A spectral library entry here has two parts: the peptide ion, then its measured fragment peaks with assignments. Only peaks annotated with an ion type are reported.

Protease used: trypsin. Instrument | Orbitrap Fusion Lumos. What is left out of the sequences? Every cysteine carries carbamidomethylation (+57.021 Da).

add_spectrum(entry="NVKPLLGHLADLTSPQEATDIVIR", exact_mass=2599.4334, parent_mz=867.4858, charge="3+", moz=np.array([175.119, 183.149, 186.123, 187.071, 195.089, 201.123, 211.144, 214.119, 226.119, 229.118, 268.166, 286.140, 288.203, 308.171, 325.188, 355.159, 387.271, 500.355, 518.307, 562.791, 579.836, 615.382, 631.391, 642.276, 716.425, 722.457, 787.463, 859.514, 916.504, 1027.540, 1044.564, 1124.577, 1141.613, 1158.653, 1210.643, 1228.651, 1329.687, 1442.777, 1557.800, 1628.840, 1629.830]), rel_int=np.array([12, 7, 32, 6, 4, 5, 9, 6, 11, 5, 2, 38, 3, 5, 3, 5, 6, 32, 6, 3, 7, 6, 11, 5, 9, 7, 21, 9, 32, 9, 16, 4, 100, 6, 5, 34, 29, 18, 9, 11, 18]), assignment=["y1", "int. PL-CO", "a2", "int. AD", "int. GH", "int. DL-CO", "int. PL", "b2", "int. PQ", "int. DL", "b5-NH3++", "int. TSP", "y2", "int. LGH", "b3-NH3", "int. PQE", "y3", "y4", "int. PLLGH", "y10-NH3++", "b11++", "y5", "int. PLLGHL", "int. PQEATD", "y6", "b7", "y7", "b8", "y8", "y9-NH3", "y9", "y10-NH3", "y10", "b11", "y11-H2O", "y11", "y12", "y13", "y14", "y15", "y15 iso1"])
P(correct): 99%

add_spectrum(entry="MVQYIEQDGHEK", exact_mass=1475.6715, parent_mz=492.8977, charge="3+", moz=np.array([101.071, 102.055, 104.053, 110.071, 129.102, 130.086, 136.076, 147.112, 203.121, 258.144, 276.154, 359.178, 413.206, 470.234, 585.260, 615.284, 664.327, 695.298, 696.287, 713.335, 824.355, 842.357, 955.437]), rel_int=np.array([9, 11, 19, 31, 37, 17, 100, 41, 40, 9, 9, 10, 7, 19, 9, 8, 11, 6, 15, 7, 10, 16, 8]), assignment=["imm(Q)", "imm(E)", "imm(M)", "imm(H)", "y1-H2O", "y1-NH3", "imm(Y)", "y1", "a2", "y2-H2O", "y2", "b3", "y3", "y4", "y5", "y10-NH3++", "y11-H2O++", "y6-H2O", "y6-NH3", "y6", "y7-H2O", "y7", "y8"])
P(correct): 99%